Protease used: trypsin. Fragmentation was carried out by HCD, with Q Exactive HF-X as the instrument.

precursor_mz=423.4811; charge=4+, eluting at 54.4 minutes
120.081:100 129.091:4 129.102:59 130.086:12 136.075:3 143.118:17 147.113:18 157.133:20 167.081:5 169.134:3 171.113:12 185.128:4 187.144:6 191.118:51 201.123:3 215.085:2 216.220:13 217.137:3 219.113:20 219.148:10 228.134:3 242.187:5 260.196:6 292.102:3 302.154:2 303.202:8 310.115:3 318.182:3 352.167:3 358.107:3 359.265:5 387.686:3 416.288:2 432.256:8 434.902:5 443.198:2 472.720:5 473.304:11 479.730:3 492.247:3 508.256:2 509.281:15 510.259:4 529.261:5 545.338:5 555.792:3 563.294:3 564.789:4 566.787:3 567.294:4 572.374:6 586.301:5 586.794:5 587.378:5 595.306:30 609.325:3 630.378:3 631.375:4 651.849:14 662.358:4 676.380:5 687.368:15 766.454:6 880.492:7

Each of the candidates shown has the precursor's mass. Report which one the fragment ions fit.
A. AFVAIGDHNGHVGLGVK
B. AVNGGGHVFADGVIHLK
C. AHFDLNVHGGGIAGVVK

It is A, AFVAIGDHNGHVGLGVK.

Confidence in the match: 99%
Peak annotations:
Imm-F 120.081
y1-H2O 129.102
y1-NH3 130.086
int VA-CO 143.118
y1 147.113
int AI-CO 157.133
int VA 171.113
int AI 185.128
a2 191.118
b2 219.113
int GLG 228.134
y3 303.202
int GDH 310.115
b3 318.182
y4 416.288
y13 3+ 434.902
y5 473.304
y10 2+ 509.281
y11 2+ 566.787
y6 572.374
y12-H2O 2+ 586.301
y12-NH3 2+ 586.794
y12 2+ 595.306
y13 2+ 651.849
y14 2+ 687.368
y8 766.454
y9 880.492